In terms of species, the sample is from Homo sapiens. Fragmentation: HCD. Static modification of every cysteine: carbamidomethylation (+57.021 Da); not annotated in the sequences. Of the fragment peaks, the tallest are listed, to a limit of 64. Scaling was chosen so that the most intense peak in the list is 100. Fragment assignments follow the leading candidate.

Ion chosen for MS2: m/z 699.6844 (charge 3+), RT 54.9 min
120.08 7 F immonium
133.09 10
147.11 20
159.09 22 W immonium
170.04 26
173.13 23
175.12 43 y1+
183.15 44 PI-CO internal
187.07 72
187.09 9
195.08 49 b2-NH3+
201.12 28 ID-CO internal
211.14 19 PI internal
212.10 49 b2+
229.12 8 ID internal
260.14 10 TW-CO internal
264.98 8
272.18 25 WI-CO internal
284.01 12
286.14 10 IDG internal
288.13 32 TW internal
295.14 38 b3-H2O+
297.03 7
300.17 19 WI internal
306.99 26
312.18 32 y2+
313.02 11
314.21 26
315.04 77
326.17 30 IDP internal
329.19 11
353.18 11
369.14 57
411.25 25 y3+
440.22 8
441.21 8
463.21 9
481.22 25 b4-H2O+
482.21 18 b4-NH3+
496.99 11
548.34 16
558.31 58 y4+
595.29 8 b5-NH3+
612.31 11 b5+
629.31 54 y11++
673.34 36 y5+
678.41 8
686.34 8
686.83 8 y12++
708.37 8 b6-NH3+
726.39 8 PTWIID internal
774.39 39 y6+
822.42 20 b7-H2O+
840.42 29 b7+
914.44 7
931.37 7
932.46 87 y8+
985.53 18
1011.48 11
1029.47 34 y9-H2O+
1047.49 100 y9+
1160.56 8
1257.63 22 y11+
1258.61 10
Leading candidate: NPTWIIDPIDGTTN[Deamidated]FVHR
Confidence: confident, 99%
PTMs: deamidation on N14
Chemical formula: C95H141N25O29
Calculated mass: 2096.0327 Da
Mass error: -0.6 ppm
Intensity explained: 66%
Bond coverage: 12 of 17
Protein match: Inositol monophosphatase 1 (IMPA1, P29218)
Residues: 84-101
Organism: Homo sapiens
Neutral mass: 2096.031 Da